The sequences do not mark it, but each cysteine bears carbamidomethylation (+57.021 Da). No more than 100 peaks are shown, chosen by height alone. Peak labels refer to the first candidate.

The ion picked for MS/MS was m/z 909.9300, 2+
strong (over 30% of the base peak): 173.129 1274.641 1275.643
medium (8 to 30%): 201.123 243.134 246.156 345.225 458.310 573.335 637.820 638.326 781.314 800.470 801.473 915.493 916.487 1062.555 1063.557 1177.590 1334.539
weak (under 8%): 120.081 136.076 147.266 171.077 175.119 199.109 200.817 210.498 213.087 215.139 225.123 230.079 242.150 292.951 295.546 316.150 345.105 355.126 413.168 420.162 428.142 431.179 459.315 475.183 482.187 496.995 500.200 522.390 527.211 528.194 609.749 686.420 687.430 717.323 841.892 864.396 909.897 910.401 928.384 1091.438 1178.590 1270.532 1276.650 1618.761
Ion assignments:
120.08 → Imm-F
173.13 → a2+
175.12 → y1+
201.12 → b2+
213.09 → int(PD)
230.08 → int(DN)
246.16 → y2+
316.15 → b3+
345.11 → int(DDN)
345.23 → y3+
413.17 → b4-H2O+
431.18 → b4+
458.31 → y4+
459.32 → y4+ M+1
475.18 → int(PDFD)
527.21 → b5-H2O+
528.19 → b5-NH3+
573.34 → y5+
637.82 → y11++
638.33 → y11++ M+1
686.42 → y6+
800.47 → y7+
801.47 → y7+ M+1
915.49 → y8+
1062.56 → y9+
1063.56 → y9+ M+1
1177.59 → y10+
1178.59 → y10+ M+1
1274.64 → y11+
1275.64 → y11+ M+1
1276.65 → y11+ M+2
Ranked matches: {"TVDDNPDFDNLDIVAR": "firm"}
Modifications: none
Formula: C77H119N21O30
Precursor error: +1.3 ppm
Intensity explained: 74%
Order not fixed by the main ion series: T1-V2

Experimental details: Sample source (organism): Homo sapiens. The data were collected using HCD fragmentation.